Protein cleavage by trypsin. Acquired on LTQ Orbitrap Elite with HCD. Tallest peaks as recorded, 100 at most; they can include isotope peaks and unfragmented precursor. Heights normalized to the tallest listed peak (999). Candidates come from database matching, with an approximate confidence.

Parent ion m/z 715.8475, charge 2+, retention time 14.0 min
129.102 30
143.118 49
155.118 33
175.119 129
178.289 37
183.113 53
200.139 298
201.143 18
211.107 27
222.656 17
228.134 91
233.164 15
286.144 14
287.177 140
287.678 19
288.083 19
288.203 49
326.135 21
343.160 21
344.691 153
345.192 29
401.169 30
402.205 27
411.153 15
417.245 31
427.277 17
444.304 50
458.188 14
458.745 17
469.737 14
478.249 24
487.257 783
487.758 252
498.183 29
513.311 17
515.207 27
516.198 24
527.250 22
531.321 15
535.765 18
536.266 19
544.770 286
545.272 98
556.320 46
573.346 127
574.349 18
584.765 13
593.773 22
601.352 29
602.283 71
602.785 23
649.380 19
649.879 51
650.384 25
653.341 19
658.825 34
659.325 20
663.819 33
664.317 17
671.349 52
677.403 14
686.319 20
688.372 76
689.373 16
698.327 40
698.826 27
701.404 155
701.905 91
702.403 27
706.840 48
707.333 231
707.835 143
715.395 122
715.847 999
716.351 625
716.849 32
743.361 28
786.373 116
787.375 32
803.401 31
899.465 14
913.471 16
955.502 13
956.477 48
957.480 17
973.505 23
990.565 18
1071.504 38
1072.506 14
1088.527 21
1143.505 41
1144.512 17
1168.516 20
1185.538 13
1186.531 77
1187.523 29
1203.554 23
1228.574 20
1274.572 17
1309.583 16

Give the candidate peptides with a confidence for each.
NLDDGIDDERLR
ID confidence: high

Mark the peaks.
175.119  y1
288.203  y2
444.304  y3
573.346  y4
688.372  y5
803.401  y6
402.205  y6++
458.745  y7++
973.505  y8
487.257  y8++
1088.527  y9
544.770  y9++
1203.554  y10
602.283  y10++
658.825  y11++
228.134  b2
343.160  b3
458.188  b4
515.207  b5
427.277  y3-NH3
556.320  y4-NH3
671.349  y5-NH3
786.373  y6-NH3
899.465  y7-NH3
955.502  y8-H2O
956.477  y8-NH3
478.249  y8-H2O++
1071.504  y9-NH3
535.765  y9-H2O++
1185.538  y10-H2O
1186.531  y10-NH3
593.773  y10-NH3++
211.107  b2-NH3
326.135  b3-NH3
498.183  b5-NH3
200.139  a2
706.840  parent-H2O++
707.333  parent-NH3++
715.847  parent++
288.083  DDG internal
401.169  LDDG internal
201.143  a2 M+1
487.758  y8++ M+1
536.266  y9-H2O++ M+1
545.272  y9++ M+1
574.349  y4 M+1
602.785  y10++ M+1
659.325  y11++ M+1
689.373  y5 M+1
707.835  parent-NH3++ M+1
716.351  parent++ M+1
716.849  parent++ M+2
787.375  y6-NH3 M+1
957.480  y8-NH3 M+1
1072.506  y9-NH3 M+1